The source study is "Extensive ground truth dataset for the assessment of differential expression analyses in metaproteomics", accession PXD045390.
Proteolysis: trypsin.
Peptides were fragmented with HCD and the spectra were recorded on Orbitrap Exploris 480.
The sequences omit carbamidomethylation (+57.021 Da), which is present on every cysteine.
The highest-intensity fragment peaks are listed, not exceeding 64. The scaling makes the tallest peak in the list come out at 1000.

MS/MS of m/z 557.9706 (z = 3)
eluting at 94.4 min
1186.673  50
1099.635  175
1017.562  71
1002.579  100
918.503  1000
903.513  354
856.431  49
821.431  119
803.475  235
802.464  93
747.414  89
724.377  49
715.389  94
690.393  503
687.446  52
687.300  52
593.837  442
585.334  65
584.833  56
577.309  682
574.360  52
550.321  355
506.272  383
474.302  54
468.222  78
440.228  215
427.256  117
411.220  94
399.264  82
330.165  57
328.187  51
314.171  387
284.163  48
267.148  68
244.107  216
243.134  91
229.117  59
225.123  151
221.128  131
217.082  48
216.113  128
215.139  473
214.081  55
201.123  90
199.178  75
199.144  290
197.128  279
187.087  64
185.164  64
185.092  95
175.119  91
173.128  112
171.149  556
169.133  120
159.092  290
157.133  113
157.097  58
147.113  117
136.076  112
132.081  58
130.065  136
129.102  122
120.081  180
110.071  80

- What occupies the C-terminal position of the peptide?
  The residue is lysine (K).

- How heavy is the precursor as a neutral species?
  The m/z less the proton mass (1.00728), all multiplied by 3, is 1670.890 Da.

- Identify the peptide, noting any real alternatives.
  ELGWSPVTDLKEGLK
Probability correct: 0.99

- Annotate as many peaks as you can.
  215.139 a2 | 593.837 y11(2+) | 550.321 y10(2+) | 903.513 y8 | 159.092 Imm-W | 1099.635 y10 | 225.123 b2-H2O | 129.102 y1-H2O | 147.113 y1 | 1002.579 y9 | 715.389 y13(2+) | 802.464 y7 | 243.134 b2 | 468.222 b4-H2O | 585.334 y11-H2O(2+) iso1 | 330.165 int. TDL | 584.833 y11-H2O(2+) | 574.360 y5 | 687.446 y6 | 1186.673 y11 | 284.163 int. SPV

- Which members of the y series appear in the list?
  y1, y5, y6, y7, y8, y9, y10, y11 and y13.

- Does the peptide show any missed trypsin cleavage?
  1; cleavage was missed after K11.

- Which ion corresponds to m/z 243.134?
  That peak, m/z 243.134, is b2: the first 2 residues (EL), charge 1+.

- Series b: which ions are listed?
  b2.